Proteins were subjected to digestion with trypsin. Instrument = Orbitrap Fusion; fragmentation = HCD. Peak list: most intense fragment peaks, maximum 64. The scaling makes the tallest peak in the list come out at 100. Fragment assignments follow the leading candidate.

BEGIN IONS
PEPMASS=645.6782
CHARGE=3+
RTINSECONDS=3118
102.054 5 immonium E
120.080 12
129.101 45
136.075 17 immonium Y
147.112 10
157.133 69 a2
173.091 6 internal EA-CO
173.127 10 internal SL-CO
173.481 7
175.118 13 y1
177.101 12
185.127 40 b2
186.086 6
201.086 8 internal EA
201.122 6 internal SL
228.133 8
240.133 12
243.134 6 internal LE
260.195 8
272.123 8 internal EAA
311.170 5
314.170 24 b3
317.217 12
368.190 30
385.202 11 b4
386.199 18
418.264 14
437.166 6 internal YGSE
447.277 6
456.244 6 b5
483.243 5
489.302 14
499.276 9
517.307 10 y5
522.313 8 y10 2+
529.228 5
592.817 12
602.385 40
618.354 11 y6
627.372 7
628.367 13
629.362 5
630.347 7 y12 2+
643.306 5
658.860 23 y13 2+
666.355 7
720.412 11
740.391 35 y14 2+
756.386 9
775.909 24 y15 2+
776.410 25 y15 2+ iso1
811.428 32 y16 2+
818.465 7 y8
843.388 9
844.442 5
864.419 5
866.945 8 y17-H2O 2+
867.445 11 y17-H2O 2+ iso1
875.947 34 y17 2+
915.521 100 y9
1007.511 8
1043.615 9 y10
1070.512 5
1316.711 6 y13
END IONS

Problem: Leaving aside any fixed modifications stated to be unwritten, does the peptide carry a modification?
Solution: None.

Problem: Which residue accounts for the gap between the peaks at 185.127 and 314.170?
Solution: The match is glutamate (E): gap 129.043, residue mass 129.043.

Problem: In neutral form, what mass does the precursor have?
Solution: Applying (m/z − 1.00728) × 3 yields 1934.013 Da.

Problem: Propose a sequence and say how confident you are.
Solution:
#1 ALEAAYGSEKPSLTSAAIR [0.99]

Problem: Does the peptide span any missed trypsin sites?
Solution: Zero missed sites.

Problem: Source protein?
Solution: Aflatoxin B1 aldehyde reductase member 4-like protein (ROHU_010207, A0A498LVN3), residues 208 to 226.

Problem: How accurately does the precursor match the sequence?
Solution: Theoretical m/z 645.6776; mass error +1.0 ppm.